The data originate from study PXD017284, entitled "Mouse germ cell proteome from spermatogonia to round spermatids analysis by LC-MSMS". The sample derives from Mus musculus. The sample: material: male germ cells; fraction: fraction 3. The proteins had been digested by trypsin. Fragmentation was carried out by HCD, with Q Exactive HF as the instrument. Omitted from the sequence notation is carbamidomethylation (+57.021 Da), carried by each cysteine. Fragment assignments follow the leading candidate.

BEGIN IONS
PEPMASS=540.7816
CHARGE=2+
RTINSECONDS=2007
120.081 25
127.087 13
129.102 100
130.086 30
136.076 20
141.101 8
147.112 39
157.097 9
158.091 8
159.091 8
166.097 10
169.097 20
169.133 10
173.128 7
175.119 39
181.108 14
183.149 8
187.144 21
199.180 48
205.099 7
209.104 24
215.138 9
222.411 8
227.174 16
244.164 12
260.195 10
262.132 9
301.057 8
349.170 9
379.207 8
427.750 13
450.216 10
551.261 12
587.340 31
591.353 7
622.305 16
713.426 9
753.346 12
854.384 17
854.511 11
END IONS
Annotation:
* 147.112 = y1 +K
* 349.170 = y3 +SD
* 450.216 = y4 +T
* 551.261 = y5 +T
* 622.305 = y6 +A
* 753.346 = y7 +M
* 854.384 = y8 +T
* 227.174 = b2 +LL
* 129.102 = y1-H2O
* 130.086 = y1-NH3
* 199.180 = a2
Possible identities:
  LLTMATTSDK, very strong, 99%
PTMs: none
Molecular formula: C45H81N11O17S
Monoisotopic mass: 1079.5533 Da
Bond coverage: 7 of 9
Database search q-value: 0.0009
Observed mass: 1079.549 Da